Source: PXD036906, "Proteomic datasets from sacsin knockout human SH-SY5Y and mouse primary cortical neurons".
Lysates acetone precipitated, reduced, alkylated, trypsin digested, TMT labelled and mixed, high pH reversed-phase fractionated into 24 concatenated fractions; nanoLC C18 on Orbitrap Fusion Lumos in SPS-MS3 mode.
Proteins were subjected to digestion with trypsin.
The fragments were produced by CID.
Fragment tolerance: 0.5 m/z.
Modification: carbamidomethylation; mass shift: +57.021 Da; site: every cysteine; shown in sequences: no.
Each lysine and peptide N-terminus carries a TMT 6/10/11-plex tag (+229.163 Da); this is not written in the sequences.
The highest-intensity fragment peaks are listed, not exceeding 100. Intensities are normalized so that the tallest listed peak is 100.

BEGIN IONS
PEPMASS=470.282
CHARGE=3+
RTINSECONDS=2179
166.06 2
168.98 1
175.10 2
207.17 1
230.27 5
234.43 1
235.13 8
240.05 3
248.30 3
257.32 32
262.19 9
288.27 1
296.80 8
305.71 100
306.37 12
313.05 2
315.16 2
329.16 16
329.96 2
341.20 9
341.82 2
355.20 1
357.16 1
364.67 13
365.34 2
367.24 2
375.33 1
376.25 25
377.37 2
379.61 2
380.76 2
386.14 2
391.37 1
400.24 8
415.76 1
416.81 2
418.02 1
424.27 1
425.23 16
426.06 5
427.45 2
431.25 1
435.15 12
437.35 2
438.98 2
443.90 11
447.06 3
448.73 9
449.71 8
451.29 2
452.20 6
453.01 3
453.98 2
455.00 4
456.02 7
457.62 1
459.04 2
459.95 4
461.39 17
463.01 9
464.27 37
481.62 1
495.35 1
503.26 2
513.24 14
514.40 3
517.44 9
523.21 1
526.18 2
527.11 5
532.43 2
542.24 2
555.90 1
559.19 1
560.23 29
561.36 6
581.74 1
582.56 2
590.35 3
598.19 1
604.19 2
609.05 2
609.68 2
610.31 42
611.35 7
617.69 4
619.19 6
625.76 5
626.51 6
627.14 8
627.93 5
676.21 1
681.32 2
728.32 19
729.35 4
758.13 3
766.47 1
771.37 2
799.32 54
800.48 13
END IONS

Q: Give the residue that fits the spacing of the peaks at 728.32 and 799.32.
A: Measured gap 71.00 versus residue mass 71.04: a match to alanine (A).

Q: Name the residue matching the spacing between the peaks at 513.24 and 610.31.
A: The spacing comes out at 97.07. That corresponds to proline (P), residue mass 97.05.

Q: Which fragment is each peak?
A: {"376.25": "y1 +K", "513.24": "y2 +H", "257.32": "y2++", "610.31": "y3 +P", "305.71": "y3++", "341.20": "y4++ +A", "425.23": "y6++ +PA", "560.23": "b4", "329.16": "b5++ +P", "728.32": "b6 +A", "364.67": "b6++", "799.32": "b7 +A", "400.24": "b7++", "448.73": "b8++ +P", "517.44": "b9++ +H", "464.27": "parent-H2O+++", "377.37": "y1 isotope", "514.40": "y2 isotope", "561.36": "b4 isotope", "611.35": "y3 isotope", "729.35": "b6 isotope", "800.48": "b7 isotope"}

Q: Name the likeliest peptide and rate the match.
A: SGSVPAAPHK [0.99]